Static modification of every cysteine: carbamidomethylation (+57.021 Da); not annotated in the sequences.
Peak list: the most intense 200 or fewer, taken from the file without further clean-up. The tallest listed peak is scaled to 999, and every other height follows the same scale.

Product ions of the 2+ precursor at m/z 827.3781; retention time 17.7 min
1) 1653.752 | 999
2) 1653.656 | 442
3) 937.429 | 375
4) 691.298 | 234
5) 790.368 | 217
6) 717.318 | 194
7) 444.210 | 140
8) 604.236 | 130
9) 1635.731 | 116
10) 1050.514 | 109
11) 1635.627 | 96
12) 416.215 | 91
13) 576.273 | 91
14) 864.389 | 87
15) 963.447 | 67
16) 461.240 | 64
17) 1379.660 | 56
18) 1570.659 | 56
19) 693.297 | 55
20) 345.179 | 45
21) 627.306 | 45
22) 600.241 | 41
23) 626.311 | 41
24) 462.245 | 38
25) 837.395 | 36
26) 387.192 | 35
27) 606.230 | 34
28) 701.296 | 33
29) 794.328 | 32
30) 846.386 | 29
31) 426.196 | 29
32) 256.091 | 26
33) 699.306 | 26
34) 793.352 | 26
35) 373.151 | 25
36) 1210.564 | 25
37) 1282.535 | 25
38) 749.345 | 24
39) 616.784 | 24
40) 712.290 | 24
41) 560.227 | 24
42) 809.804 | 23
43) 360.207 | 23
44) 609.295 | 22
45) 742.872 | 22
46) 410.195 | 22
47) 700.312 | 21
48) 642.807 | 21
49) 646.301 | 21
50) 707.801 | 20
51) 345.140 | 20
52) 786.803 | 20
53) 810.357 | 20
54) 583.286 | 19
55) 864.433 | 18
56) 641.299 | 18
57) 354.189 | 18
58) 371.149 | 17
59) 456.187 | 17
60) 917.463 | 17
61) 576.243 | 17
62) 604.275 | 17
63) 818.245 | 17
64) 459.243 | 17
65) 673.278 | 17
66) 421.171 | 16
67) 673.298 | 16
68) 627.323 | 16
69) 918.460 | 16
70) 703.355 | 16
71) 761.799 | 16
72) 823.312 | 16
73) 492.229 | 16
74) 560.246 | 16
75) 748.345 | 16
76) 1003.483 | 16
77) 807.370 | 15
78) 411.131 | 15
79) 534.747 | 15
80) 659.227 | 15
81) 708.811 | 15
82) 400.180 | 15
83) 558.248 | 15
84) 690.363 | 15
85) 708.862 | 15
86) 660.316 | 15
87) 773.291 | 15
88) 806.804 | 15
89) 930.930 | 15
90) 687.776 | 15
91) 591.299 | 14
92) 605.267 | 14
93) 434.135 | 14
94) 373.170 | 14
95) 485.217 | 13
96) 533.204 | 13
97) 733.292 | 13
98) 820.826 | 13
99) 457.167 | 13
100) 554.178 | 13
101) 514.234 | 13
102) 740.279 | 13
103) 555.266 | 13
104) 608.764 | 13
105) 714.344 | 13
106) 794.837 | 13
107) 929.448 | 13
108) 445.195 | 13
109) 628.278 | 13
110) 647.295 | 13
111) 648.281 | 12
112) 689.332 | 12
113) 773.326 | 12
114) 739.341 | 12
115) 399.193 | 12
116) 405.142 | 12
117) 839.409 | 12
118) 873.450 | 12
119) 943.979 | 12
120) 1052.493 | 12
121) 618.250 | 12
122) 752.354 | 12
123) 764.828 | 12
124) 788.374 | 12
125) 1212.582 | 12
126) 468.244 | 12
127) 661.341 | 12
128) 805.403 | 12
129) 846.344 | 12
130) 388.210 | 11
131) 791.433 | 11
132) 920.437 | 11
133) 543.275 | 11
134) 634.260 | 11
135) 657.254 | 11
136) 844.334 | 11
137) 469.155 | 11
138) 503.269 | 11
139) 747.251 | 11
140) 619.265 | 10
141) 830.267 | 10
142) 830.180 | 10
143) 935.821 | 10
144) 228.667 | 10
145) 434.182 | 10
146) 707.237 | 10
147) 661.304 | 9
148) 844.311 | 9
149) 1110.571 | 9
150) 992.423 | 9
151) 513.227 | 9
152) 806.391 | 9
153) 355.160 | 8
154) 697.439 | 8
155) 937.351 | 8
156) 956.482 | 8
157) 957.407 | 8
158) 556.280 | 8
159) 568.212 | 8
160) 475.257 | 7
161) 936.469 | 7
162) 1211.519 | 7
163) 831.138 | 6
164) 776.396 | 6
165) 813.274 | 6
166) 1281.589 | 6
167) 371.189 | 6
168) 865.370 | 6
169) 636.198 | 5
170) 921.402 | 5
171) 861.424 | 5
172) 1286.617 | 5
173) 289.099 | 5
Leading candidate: GTDVACIFVN(deam)DTANR
Confidence: 0.99
Elemental formula: C68H108N20O26S
Monoisotopic mass: 1652.7464 Da
Error: -2.9 ppm
Intensity explained: 52%
Bond coverage: 9 of 14
Source protein: 2,3-bisphosphoglycerate-dependent phosphoglycerate mutase (gpmA, B2UQ72)
Taxon: Akkermansia muciniphila
Precursor neutral mass: 1652.742 Da
Fragment matches: 256.091 b3-H2O, 355.160 b4-H2O, 373.170 b4, 416.215 a5, 426.196 b5-H2O, 444.210 b5, 461.240 y4, 462.245 y4 M+1, 475.257 IFVN(deam) internal, 492.229 ACIF internal, 576.243 a6, 576.273 y5, 604.236 b6, 641.299 y11^2, 673.298 y6-H2O, 691.298 y6, 699.306 b7-H2O, 700.312 b7-H2O M+1, 717.318 b7, 739.341 y13-H2O^2, 748.345 y13^2, 773.326 y7-NH3, 790.368 y7, 846.386 b8-H2O, 864.389 b8, 937.429 y8, 963.447 b9, 1050.514 y9, 1210.564 y10, 1281.589 y11, 1653.752 precursor

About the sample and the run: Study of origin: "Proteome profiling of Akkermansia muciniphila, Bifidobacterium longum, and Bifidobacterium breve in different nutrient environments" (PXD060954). Sample organism: Akkermansia muciniphila ATCC BAA-835. Sample details: strain: ATCC BAA-835; treatment: monoculture; medium: BHI base medium; material: cell pellet; time: 24 h. Cleavage enzyme: trypsin. For these measurements the instrument was timsTOF Pro.